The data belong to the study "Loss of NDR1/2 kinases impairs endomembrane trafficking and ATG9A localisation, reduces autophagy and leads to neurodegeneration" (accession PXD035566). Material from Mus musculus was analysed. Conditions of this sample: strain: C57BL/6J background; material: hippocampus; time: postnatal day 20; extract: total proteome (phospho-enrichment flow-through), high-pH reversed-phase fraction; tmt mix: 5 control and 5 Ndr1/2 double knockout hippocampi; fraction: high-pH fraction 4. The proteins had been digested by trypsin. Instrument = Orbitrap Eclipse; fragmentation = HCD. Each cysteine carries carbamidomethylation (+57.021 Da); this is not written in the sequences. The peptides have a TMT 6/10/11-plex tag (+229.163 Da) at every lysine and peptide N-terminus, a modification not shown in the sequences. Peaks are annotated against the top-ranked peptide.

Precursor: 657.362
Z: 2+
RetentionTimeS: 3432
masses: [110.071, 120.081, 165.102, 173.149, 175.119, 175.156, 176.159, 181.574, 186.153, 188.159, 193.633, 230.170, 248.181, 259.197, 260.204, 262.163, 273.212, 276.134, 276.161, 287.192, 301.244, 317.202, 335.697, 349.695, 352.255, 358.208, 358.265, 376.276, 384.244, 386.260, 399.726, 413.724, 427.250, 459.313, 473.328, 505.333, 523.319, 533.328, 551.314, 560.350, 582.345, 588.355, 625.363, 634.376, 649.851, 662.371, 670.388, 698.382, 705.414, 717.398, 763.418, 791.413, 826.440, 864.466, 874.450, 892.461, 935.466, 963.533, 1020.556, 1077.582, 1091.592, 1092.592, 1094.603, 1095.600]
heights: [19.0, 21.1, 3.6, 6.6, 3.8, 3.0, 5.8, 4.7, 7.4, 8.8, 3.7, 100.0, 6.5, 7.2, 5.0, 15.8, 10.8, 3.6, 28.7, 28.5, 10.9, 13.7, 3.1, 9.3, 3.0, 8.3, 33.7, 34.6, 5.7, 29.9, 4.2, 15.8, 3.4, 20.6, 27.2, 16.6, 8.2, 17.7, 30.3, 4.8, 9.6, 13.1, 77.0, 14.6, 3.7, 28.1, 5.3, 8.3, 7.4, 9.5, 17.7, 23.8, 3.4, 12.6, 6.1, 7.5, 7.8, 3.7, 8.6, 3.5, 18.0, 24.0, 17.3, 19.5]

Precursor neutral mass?
1312.709 Da, i.e. (m/z − 1.00728) × 2.

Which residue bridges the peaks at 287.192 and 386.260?
The residue mass of valine (V) is 99.068, which matches the gap of 99.068.

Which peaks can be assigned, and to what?
m/z 376.276: y1
m/z 287.192: b1
m/z 386.260: b2
m/z 533.328: b3
m/z 662.371: b4
m/z 791.413: b5
m/z 459.313: y2-CH4SO
m/z 588.355: y3-CH4SO
m/z 717.398: y4-CH4SO
m/z 864.466: y5-CH4SO
m/z 963.533: y6-CH4SO
m/z 874.450: b6-CH4SO
m/z 259.197: a1
m/z 358.265: a2
m/z 505.333: a3
m/z 634.376: a4
m/z 763.418: a5
m/z 625.363: parent-CH4SO(2+)
m/z 120.081: imm F
m/z 230.170: tag ion

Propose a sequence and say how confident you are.
GVFEEM[+15.9949]K (confidence 99%)

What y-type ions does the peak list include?
y1.

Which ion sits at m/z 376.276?
You are looking at y1 at m/z 376.276, which corresponds to the last residue (K), charge 1+.

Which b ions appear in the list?
b1, b2, b3, b4 and b5.